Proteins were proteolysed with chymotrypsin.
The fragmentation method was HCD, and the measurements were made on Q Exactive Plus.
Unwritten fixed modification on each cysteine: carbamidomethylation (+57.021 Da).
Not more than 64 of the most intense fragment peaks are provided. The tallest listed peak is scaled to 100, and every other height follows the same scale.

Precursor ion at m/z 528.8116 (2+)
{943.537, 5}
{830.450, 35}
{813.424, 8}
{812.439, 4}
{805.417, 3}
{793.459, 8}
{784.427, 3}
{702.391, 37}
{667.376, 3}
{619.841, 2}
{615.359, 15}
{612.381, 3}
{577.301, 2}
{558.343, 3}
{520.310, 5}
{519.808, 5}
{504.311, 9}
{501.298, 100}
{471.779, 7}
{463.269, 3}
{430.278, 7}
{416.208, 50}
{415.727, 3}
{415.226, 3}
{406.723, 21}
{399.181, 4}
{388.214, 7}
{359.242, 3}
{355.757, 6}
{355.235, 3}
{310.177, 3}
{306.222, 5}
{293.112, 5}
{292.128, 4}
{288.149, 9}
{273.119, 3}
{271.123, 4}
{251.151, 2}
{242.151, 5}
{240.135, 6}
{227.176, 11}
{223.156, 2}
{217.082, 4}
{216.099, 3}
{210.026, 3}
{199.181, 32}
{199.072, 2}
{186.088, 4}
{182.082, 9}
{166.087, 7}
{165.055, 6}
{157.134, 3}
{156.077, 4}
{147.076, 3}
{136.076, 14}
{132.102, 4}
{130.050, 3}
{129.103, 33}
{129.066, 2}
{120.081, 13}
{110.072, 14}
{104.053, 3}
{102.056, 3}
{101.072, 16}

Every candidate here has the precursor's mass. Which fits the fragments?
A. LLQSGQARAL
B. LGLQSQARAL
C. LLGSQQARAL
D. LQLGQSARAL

Best fit: A

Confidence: 0.99
Fragment matches: Q immonium (101.072), y1+ (132.102), a2+ (199.181), b2+ (227.176), int(QSG) (273.119), b3+ (355.235), y3+ (359.242), y8-H2O++ (406.723), y8++ (415.727), y4+ (430.278), b9++ (463.269), parent-H2O++ (519.808), parent-H2O++ isotope (520.310), y5+ (558.343), y6+ (615.359), y7+ (702.391), y8-H2O+ (812.439), y8-NH3+ (813.424), y8+ (830.450), y9+ (943.537)